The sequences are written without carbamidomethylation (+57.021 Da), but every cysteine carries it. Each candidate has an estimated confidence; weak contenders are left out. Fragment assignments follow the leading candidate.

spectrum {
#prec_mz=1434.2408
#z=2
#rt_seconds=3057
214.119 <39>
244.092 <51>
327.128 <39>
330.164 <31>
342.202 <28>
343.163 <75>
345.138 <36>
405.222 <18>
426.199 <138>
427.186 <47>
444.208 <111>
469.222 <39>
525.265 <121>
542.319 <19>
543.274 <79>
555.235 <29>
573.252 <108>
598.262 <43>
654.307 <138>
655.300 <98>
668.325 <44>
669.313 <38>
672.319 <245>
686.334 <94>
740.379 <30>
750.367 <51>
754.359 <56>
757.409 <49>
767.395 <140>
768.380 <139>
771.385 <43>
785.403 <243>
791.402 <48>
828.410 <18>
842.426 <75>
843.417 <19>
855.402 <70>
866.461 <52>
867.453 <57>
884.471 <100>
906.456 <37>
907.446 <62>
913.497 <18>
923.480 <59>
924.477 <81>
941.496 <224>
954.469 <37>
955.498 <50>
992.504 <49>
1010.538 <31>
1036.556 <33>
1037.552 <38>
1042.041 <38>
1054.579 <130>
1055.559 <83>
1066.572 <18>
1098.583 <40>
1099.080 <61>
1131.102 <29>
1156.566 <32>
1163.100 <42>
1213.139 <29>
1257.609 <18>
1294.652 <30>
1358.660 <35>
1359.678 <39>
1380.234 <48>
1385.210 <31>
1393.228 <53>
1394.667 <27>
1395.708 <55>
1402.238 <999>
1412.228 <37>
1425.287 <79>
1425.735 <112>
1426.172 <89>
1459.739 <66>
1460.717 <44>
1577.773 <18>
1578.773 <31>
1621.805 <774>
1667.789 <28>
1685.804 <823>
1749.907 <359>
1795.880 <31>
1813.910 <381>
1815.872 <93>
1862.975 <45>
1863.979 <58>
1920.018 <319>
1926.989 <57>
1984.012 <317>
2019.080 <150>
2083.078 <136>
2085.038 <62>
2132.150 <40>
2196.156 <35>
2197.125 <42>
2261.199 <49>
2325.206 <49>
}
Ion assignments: 469.222 is y3 +M(ox)FR, 598.262 is y4 +E, 754.359 is y6 +GV, 855.402 is y7 +T, 954.469 is y8 +V, 1156.566 is y10 +TT, 1257.609 is y11 +T, 1358.660 is y12 +T, 1685.804 is y15 +PET, 843.417 is y15++, 1813.910 is y16 +K, 907.446 is y16++, 1926.989 is y17 +I, 1984.012 is y18 +G, 992.504 is y18++, 2083.078 is y19 +V, 1042.041 is y19++, 2196.156 is y20 +I, 1098.583 is y20++, 2325.206 is y21 +E, 1163.100 is y21++, 214.119 is b2 +VN, 343.163 is b3 +E, 444.208 is b4 +T, 543.274 is b5 +V, 672.319 is b6 +E, 785.403 is b7 +I, 884.471 is b8 +V, 941.496 is b9 +G, 1054.579 is b10 +I, 405.222 is y3-CH4SO, 791.402 is y7-CH4SO, 1395.708 is y13-CH4SO, 1621.805 is y15-CH4SO, 1667.789 is y15-H2O, 1749.907 is y16-CH4SO, 1795.880 is y16-H2O, 1862.975 is y17-CH4SO, 1920.018 is y18-CH4SO, 2019.080 is y19-CH4SO, 2132.150 is y20-CH4SO, 2261.199 is y21-CH4SO, 1131.102 is y21-CH4SO++, 426.199 is b4-H2O, 427.186 is b4-NH3, 525.265 is b5-H2O, 654.307 is b6-H2O, 655.300 is b6-NH3, 767.395 is b7-H2O, 768.380 is b7-NH3, 866.461 is b8-H2O, 867.453 is b8-NH3, 923.480 is b9-H2O, 924.477 is b9-NH3, 1036.556 is b10-H2O, 1037.552 is b10-NH3, 757.409 is a7, 913.497 is a9, 1402.238 is parent-CH4SO++, 1425.735 is parent-NH3++, 244.092 is NE internal, 327.128 is NET-H2O internal, 330.164 is ETV internal, 342.202 is VEI internal, 345.138 is NET internal, 1099.080 is y20++ isotope, 1863.979 is y17-CH4SO isotope
Putative peptide: VNETVEIVGIKPETTTTTVTGVEM(ox)FR
Posterior probability: 99%
Modified residues: oxidation on M24
Formula: C124H207N31O44S
Monoisotopic mass: 2866.4634 Da
Precursor error: +1.3 ppm
Bonds covered: 18 of 25
Protein: Elongation factor Tu (tuf, Q0RRS3)
Neutral mass: 2866.467 Da

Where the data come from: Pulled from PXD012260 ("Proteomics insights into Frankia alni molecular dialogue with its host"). Species of origin: Frankia alni ACN14a. Proteins were cut into peptides with trypsin. The data come from Q Exactive.